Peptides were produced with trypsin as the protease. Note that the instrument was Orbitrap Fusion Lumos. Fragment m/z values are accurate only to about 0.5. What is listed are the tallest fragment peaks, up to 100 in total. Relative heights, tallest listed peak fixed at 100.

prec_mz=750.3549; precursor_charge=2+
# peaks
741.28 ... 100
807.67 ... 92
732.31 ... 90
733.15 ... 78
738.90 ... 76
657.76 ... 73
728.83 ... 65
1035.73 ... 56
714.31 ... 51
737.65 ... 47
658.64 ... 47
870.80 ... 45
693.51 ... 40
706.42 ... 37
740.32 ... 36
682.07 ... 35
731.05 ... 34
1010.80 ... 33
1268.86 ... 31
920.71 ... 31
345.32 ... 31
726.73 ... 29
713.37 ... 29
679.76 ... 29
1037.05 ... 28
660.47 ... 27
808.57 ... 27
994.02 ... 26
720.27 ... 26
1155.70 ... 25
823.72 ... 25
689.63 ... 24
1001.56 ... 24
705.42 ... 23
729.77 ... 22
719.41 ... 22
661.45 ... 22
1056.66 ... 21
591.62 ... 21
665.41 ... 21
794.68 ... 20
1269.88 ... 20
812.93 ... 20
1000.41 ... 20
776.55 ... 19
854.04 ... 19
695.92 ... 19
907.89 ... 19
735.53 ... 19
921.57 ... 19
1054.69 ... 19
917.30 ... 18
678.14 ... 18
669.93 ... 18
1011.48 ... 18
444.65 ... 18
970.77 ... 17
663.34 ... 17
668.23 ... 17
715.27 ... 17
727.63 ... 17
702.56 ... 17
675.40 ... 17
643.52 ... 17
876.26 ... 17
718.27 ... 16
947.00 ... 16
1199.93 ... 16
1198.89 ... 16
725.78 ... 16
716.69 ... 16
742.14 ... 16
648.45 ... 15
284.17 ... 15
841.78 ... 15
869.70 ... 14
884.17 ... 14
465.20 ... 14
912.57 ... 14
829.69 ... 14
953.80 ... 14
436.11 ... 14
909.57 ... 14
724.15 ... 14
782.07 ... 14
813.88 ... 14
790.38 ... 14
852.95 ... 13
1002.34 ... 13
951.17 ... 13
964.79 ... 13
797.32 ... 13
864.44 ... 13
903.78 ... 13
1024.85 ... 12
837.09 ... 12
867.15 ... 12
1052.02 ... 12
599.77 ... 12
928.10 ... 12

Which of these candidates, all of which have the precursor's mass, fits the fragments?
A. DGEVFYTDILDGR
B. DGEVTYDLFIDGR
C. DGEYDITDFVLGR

Selected: C, DGEYDITDFVLGR. Matched b and y ion counts: 3 for A, 5 for B and 16 for C.

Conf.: 99%
Assignments: {"284.17": "b3-H2O+", "345.32": "y3+", "444.65": "y4+", "465.20": "b4+", "591.62": "y5+", "675.40": "b6-H2O+", "693.51": "b6+", "706.42": "y6+", "741.28": "prec-H2O++", "776.55": "b7-H2O+", "794.68": "b7+", "807.67": "y7+", "808.57": "y7+ isotope", "909.57": "b8+", "920.71": "y8+", "921.57": "y8+ isotope", "1035.73": "y9+", "1056.66": "b9+", "1155.70": "b10+", "1198.89": "y10+", "1268.86": "b11+", "1269.88": "b11+ isotope"}